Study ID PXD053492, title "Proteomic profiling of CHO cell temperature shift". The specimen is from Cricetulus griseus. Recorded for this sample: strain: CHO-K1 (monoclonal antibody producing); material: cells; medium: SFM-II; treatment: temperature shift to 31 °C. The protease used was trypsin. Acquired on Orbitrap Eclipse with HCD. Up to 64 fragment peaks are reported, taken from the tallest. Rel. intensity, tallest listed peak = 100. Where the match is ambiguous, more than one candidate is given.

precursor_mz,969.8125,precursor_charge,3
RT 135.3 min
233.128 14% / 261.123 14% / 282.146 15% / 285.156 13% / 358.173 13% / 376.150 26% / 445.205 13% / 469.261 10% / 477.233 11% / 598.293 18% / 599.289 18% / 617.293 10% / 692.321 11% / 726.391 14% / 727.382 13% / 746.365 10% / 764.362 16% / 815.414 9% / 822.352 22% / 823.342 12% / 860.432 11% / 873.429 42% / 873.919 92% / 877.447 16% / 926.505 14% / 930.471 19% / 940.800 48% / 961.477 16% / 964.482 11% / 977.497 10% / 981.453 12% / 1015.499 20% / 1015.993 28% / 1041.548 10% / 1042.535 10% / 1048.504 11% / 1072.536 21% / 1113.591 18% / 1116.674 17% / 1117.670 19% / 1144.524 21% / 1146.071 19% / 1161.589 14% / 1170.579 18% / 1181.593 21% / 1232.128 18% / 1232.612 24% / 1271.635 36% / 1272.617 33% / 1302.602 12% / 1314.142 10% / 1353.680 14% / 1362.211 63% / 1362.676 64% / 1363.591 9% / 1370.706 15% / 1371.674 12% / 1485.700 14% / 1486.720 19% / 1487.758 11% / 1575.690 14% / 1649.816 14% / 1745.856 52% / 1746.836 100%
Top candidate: SPPYTAFLGN[Deamidated]LPYDVTEDSIKEFFR
How sure: tentative
Explained peaks: 282.146 [b3]; 376.150 [PYD internal]; 445.205 [b4]; 469.261 [y3]; 598.293 [y4]; 599.289 [b6-H2O]; 617.293 [b6]; 726.391 [y5]; 746.365 [b7-H2O]; 764.362 [b7]; 873.429 [y14++]; 877.447 [b8]; 926.505 [y7]; 940.800 [y24+++]; 1015.993 [y17++]; 1041.548 [y8]; 1072.536 [y18++]; 1146.071 [y19++]; 1170.579 [y9]; 1181.593 [y20++]; 1232.128 [y21++]; 1271.635 [y10]; 1353.680 [y11-NH3]; 1370.706 [y11]; 1485.700 [y12]; 1745.856 [y14]